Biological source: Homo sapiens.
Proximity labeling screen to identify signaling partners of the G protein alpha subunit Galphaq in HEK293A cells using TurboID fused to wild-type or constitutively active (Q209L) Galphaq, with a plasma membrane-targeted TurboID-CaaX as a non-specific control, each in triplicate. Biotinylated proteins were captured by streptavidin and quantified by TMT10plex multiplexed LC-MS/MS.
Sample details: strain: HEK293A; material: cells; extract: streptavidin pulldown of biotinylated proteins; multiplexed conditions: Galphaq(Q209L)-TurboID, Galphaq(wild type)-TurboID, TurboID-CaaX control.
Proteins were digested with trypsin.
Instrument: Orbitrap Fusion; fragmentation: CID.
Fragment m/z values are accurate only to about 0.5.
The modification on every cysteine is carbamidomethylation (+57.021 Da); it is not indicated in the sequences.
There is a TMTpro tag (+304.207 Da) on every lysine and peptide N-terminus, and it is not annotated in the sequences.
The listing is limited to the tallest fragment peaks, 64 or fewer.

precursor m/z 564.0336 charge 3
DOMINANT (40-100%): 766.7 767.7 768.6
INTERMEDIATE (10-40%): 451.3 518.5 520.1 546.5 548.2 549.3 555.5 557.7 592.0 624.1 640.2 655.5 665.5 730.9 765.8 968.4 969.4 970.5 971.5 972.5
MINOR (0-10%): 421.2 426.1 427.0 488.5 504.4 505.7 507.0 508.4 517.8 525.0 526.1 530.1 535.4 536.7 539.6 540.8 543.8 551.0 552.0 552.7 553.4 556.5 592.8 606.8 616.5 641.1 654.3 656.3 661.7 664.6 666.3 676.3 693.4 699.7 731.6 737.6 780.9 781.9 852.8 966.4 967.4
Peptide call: KQGIFGK
Match probability: 90%
Not ruled out: none found
Mods: only the fixed ones | Precursor error: +1.8 ppm | Share of listed intensity explained: 11% | Bond coverage: 4 of 6 | From protein: Echinoderm microtubule-associated protein-like 4 (EML4, Q9HC35) | Organism: Homo sapiens | Neutral mass: 1689.079 Da
Identified fragments: 451.3 is y1 | 508.4 is y2 | 518.5 is b4++ | 592.0 is b5++ | 655.5 is y3 | 656.3 is y3 M+1 | 737.6 is b1